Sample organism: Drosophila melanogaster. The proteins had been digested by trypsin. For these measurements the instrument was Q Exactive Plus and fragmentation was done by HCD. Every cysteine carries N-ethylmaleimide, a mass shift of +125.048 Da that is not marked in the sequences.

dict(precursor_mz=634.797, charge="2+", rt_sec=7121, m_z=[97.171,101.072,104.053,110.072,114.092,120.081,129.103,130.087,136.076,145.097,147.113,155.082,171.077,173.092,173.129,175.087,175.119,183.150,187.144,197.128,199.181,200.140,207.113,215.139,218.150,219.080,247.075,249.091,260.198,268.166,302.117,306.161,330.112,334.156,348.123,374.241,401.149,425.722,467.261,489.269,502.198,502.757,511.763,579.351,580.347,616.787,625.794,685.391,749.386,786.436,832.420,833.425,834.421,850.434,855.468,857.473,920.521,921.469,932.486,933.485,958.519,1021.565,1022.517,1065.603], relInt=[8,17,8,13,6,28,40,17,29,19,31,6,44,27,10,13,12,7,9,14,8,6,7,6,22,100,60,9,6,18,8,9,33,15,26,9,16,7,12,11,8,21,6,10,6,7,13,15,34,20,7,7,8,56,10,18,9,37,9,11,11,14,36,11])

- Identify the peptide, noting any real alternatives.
  DMTATLM[Oxidation]DNLK
Probability: 99%

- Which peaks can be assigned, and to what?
  * 147.113 = y1
* 260.198 = y2
* 374.241 = y3
* 489.269 = y4
* 749.386 = y6
* 850.434 = y7
* 425.722 = y7²⁺
* 921.469 = y8
* 1022.517 = y9
* 511.763 = y9²⁺
* 247.075 = b2
* 348.123 = b3
* 129.103 = y1-H2O
* 130.087 = y1-NH3
* 685.391 = y6-CH4SO
* 786.436 = y7-CH4SO
* 832.420 = y7-H2O
* 857.473 = y8-CH4SO
* 958.519 = y9-CH4SO
* 502.757 = y9-H2O²⁺
* 330.112 = b3-H2O
* 401.149 = b4-H2O
* 502.198 = b5-H2O
* 219.080 = a2
* 625.794 = precursor-H2O²⁺
* 145.097 = int. TA-CO
* 155.082 = int. TA-H2O
* 173.092 = int. TA
* 187.144 = int. TL-CO
* 197.128 = int. TL-H2O
* 215.139 = int. TL
* 104.053 = immonium M
* 833.425 = y7-H2O 13C

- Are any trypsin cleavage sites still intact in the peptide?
  No missed sites.

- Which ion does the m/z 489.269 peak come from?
  Assignment for m/z 489.269: y4, i.e. the last 4 residues (DNLK), charge 1+.

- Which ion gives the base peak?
  The identity of the m/z 219.080 peak is a2: the first 2 residues (DM), charge 1+, minus CO.

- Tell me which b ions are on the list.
  b2 and b3.